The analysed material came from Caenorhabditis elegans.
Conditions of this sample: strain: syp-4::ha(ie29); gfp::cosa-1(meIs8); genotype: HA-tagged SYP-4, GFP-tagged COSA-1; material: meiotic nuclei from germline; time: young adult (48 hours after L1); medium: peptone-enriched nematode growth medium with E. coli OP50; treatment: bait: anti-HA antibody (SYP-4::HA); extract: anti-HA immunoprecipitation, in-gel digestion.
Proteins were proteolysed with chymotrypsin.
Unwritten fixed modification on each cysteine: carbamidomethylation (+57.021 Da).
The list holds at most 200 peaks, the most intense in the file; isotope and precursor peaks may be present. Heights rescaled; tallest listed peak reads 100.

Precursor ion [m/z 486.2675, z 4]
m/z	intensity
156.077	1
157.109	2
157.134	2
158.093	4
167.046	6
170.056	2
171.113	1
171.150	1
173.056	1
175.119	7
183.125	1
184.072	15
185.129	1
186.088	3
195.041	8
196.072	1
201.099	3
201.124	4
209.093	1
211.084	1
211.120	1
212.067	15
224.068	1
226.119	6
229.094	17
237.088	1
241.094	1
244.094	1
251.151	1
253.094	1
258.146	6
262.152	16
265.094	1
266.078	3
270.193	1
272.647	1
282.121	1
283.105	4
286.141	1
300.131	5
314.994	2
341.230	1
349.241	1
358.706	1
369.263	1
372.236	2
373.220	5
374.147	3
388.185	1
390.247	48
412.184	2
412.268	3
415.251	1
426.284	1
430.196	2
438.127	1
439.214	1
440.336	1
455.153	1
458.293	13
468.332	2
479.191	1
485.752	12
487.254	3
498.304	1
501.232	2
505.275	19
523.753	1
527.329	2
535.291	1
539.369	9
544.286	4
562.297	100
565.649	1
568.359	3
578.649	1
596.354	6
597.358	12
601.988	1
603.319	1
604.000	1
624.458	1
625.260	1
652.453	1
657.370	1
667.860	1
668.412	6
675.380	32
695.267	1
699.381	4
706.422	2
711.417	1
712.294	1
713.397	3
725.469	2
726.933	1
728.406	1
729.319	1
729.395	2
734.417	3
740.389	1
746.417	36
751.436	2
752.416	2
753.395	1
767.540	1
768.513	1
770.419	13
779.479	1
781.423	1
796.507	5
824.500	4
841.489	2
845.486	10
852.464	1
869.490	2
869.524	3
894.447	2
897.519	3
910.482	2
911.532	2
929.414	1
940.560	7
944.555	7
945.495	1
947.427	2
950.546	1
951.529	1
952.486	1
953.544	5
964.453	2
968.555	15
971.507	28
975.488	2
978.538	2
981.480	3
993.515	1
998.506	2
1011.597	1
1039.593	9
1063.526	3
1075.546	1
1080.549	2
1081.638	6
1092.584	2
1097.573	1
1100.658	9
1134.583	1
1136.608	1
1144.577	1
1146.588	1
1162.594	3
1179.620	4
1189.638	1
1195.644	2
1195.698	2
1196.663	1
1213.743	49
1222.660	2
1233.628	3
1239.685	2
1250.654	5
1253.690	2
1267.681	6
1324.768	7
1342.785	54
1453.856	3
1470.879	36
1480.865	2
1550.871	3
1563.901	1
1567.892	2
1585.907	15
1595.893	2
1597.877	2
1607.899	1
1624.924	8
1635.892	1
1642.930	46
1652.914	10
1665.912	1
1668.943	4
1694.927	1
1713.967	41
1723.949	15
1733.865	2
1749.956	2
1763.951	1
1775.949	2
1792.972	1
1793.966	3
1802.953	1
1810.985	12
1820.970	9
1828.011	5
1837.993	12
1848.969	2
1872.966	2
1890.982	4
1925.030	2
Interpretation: NNAGDKEIRVVAIGDKSR - confident
Mods: none | Matched intensity: 62% | Bonds covered: 17 of 17 | Precursor neutral mass: 1941.041 Da | Specificity: one end was not made by the enzyme
Fragment assignments: y1-H2O 157.109, internal-AI-CO 157.134, y1-NH3 158.093, internal-VA 171.113, internal-GD 173.056, y1 175.119, internal-AI 185.129, internal-NA 186.088, a2 201.099, b2-H2O 211.084, b2-NH3 212.067, b2 229.094, internal-AGD 244.094, internal-KE 258.146, y2 262.152, internal-IR 270.193, y5-H2O²⁺ 272.647, b3-H2O 282.121, b3-NH3 283.105, internal-IGD 286.141, b3 300.131, internal-IRV 369.263, y3-H2O 372.236, y3-NH3 373.220, internal-GDKS 388.185, y3 390.247, internal-RVVA 426.284, internal-GDKE 430.196, b5-NH3 455.153, internal-IRVV 468.332, internal-EIRV 498.304, y4 505.275, internal-KEIR 527.329, y5-H2O 544.286, y5 562.297, y6-H2O 657.370, y6 675.380, b7-NH3 712.294, y13-H2O²⁺ 726.933, y7-H2O 728.406, b7 729.319, y7-NH3 729.395, y7 746.417, y8 845.486, y9 944.555, b9-NH3 981.480, b9 998.506, b10-NH3 1080.549, b10 1097.573, y10 1100.658, b11-NH3 1179.620, y11 1213.743, a12 1239.685, b12-NH3 1250.654, b12 1267.681, y12-H2O 1324.768, y12 1342.785, y13-NH3 1453.856, y13 1470.879, y14-H2O 1567.892, y14 1585.907, y15-H2O 1624.924, y15 1642.930, y16 1713.967, y17-NH3 1810.985, y17 1828.011